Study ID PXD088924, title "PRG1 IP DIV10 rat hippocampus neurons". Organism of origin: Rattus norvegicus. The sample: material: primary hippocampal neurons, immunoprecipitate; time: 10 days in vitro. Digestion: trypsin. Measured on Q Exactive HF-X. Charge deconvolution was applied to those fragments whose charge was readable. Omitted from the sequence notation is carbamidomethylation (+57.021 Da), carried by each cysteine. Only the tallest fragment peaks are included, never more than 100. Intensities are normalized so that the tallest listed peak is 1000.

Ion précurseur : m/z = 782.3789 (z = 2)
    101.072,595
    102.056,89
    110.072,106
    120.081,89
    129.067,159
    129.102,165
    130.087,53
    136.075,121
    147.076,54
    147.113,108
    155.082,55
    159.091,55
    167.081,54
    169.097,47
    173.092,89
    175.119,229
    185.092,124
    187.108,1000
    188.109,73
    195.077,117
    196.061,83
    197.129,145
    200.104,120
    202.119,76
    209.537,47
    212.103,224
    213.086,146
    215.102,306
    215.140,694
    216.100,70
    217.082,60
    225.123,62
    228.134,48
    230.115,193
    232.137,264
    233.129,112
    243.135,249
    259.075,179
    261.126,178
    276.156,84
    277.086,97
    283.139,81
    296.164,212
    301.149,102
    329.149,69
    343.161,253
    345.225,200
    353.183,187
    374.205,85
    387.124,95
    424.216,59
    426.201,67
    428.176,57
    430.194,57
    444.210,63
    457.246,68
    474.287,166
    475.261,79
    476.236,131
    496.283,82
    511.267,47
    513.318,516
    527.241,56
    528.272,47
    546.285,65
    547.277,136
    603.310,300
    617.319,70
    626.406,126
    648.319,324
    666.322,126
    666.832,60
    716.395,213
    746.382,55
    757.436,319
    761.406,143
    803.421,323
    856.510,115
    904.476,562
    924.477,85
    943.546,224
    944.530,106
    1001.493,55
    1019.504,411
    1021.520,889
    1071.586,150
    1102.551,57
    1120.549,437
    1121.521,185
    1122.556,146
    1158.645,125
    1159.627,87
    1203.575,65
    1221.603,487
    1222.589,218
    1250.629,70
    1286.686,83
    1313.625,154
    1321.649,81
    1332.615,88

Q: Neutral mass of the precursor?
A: Applying (m/z − 1.00728) × 2 yields 1562.743 Da.

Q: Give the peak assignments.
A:
| m/z | ion |
|---|---|
| 175.119 | y1 +R |
| 232.137 | y2 +G |
| 345.225 | y3 +L |
| 603.310 | y5 +EE |
| 716.395 | y6 +I |
| 803.421 | y7 +S |
| 904.476 | y8 +T |
| 1019.504 | y9 +D |
| 1120.549 | y10 +T |
| 1221.603 | y11 +T |
| 215.102 | b2 +DV |
| 343.161 | b3 +Q |
| 444.210 | b4 +T |
| 1332.615 | b12 |
| 457.246 | y4-NH3 |
| 1001.493 | y9-H2O |
| 1102.551 | y10-H2O |
| 1203.575 | y11-H2O |
| 666.322 | y12-H2O++ |
| 426.201 | b4-H2O |
| 527.241 | b5-H2O |
| 187.108 | a2 |
| 101.072 | immonium Q |
| 102.056 | immonium E |

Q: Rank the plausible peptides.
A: DVQTTDTSIEELGR
Reliability: 99%